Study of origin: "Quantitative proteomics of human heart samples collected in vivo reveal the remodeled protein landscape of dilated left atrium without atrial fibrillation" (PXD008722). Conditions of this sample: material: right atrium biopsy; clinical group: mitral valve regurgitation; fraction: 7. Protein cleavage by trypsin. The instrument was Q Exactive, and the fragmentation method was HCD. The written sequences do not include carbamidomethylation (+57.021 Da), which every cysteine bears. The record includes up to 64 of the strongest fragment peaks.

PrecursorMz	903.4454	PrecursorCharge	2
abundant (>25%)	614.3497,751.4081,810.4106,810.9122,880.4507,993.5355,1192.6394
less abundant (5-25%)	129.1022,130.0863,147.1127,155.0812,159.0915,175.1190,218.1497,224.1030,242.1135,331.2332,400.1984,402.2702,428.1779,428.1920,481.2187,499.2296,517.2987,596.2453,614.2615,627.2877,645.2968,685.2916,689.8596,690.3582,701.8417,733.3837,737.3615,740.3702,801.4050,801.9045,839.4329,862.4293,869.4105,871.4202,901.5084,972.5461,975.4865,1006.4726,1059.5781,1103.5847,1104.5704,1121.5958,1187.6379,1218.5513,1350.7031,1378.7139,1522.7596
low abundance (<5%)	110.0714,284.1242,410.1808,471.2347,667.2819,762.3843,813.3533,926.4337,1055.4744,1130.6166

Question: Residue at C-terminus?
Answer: K, lysine.

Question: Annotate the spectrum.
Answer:
m/z 810.9122: y15++ isotope
m/z 810.4106: y15++
m/z 614.3497: y6
m/z 1192.6394: y11
m/z 751.4081: y7
m/z 880.4507: y8
m/z 993.5355: y9
m/z 242.1135: int(PGS)
m/z 1121.5958: y10
m/z 218.1497: y2
m/z 1104.5704: y10-NH3
m/z 1378.7139: y12
m/z 402.2702: y4
m/z 147.1127: y1
m/z 129.1022: y1-H2O
m/z 614.2615: b6
m/z 801.9045: y15-NH3++
m/z 155.0812: int(PG)
m/z 685.2916: b7
m/z 627.2877: int(PGSWAQ)
m/z 596.2453: b6-H2O
m/z 499.2296: int(PGSWA)
m/z 801.4050: y15-H2O++
m/z 645.2968: b12++
m/z 690.3582: y12++ isotope
m/z 428.1779: b5
m/z 1103.5847: y10-H2O
m/z 224.1030: int(PGS-H2O)
m/z 130.0863: y1-NH3
m/z 331.2332: y3
m/z 428.1920: int(PGSW)
m/z 1522.7596: y14
m/z 159.0915: immonium W
m/z 517.2987: y5
m/z 689.8596: y12++
m/z 926.4337: b9
m/z 813.3533: b8
m/z 110.0714: immonium H
m/z 1055.4744: b10
m/z 284.1242: b3
m/z 667.2819: b7-H2O

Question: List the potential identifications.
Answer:
* ADPGSWAQLEHPDALAK: high, 99%

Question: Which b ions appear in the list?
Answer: b3, b5, b6, b7, b8, b9, b10 and b12.

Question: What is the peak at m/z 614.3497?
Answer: The annotation at m/z 614.3497 is y6, which stands for the last 6 residues (PDALAK), charge 1+.

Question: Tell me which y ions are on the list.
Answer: y1, y2, y3, y4, y5, y6, y7, y8, y9, y10, y11, y12, y14 and y15.

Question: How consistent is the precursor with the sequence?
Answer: The computed m/z is 903.4445; the error is therefore +1.0 ppm.